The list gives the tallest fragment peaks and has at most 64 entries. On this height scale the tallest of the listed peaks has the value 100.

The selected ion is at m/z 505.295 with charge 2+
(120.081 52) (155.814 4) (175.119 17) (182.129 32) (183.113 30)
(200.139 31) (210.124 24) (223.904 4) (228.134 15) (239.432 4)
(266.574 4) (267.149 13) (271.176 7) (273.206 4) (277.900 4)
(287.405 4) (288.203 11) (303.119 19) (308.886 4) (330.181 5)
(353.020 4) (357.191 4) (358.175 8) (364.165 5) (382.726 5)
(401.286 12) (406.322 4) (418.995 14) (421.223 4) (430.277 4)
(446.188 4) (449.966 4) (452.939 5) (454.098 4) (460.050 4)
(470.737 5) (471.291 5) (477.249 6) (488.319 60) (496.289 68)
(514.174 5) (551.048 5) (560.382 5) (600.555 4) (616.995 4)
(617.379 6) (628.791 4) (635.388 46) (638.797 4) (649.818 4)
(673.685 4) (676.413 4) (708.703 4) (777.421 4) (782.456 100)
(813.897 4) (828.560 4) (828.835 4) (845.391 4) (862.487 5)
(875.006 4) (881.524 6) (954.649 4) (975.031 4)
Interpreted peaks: 175.119 [y1]; 288.203 [y2]; 401.286 [y3]; 488.319 [y4]; 635.388 [y5]; 782.456 [y6]; 881.524 [y7]; 228.134 [b2]; 271.176 [y2-NH3]; 471.291 [y4-NH3]; 617.379 [y5-H2O]; 382.726 [y6-H2O++]; 210.124 [b2-H2O]; 357.191 [b3-H2O]; 358.175 [b3-NH3]; 200.139 [a2]; 496.289 [parent-H2O++]; 120.081 [immonium F]
Candidates, best first:
  QVFFSILR | 99%
Mods: none; Calculated monoisotopic mass: 1008.5757 Da; Share of listed intensity explained: 62%; Order not shown by the fragments: none

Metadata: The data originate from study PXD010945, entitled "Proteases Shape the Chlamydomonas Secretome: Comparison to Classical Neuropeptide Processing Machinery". The sample comes from Chlamydomonas reinhardtii. Conditions of this sample: material: soluble secretome of mating gametes; extract: SDS-PAGE gel slice, tryptic digest. The protein sample was treated with trypsin for digestion. The spectra were recorded on Orbitrap Fusion.